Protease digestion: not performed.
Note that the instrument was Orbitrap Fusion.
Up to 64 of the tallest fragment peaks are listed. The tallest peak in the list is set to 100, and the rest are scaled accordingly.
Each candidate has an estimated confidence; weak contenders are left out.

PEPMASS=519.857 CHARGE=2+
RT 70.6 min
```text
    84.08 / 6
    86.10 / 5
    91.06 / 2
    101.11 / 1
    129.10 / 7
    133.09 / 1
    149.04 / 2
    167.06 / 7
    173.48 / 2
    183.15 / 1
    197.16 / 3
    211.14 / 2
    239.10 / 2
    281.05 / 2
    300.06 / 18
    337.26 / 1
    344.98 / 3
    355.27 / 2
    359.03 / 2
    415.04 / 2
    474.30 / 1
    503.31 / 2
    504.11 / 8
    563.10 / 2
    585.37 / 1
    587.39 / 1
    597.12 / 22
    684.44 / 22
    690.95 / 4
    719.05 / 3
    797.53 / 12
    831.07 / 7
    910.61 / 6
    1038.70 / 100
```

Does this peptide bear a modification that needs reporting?
No, none.

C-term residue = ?
V = valine.

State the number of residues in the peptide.
Residues: 9.

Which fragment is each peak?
{"474.30": "y(4)", "587.39": "y(5) +L", "684.44": "y(6) +P", "797.53": "y(7) +L", "910.61": "y(8) +L", "355.27": "b(3) +KLL", "337.26": "b(3)-H2O", "101.11": "a(1)", "1038.70": "prec", "86.10": "immonium L/I"}

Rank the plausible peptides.
KLLPLLRSV
Confidence: 0.99

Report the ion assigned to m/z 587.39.
m/z 587.39 is identified as y(5), representing the last 5 residues (LLRSV), charge 1+.